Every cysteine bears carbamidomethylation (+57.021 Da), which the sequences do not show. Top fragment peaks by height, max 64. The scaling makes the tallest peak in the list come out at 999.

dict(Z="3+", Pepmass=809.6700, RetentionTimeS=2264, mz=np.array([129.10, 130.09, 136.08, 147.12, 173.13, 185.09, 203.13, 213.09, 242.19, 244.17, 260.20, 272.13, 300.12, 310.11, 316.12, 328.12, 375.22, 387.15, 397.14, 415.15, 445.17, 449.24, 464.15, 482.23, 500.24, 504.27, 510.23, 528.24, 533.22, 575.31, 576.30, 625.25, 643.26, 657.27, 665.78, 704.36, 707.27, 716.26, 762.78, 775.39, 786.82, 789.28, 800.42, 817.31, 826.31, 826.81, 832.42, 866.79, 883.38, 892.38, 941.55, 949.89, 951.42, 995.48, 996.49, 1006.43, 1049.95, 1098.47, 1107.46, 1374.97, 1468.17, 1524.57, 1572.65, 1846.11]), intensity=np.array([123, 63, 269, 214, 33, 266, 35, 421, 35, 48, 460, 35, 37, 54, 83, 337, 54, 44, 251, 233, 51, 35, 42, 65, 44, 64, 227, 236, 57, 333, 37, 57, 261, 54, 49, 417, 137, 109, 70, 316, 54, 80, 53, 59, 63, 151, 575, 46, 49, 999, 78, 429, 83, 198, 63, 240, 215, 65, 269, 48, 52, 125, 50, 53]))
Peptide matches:
  PDSLDPDRCESCYGAEAEDIK (confidence 70%)
  PDSDLPDRCESCYGAEAEDIK (confidence 20%)
Peak assignments for the first candidate: y1-H2O = 129.10, y1-NH3 = 130.09, imm Y = 136.08, y1 = 147.12, a2 = 185.09, b2 = 213.09, y2-H2O = 242.19, y2 = 260.20, a3 = 272.13, b3 = 300.12, internal-AED = 316.12, internal-DPD = 328.12, y3 = 375.22, a5 = 500.24, y4 = 504.27, b5-H2O = 510.23, b5 = 528.24, internal-RCES = 533.22, y5 = 575.31, y6 = 704.36, y7 = 775.39, y8 = 832.42, y9 = 995.48

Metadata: Biological source: Homo sapiens. Which fragmentation method? HCD.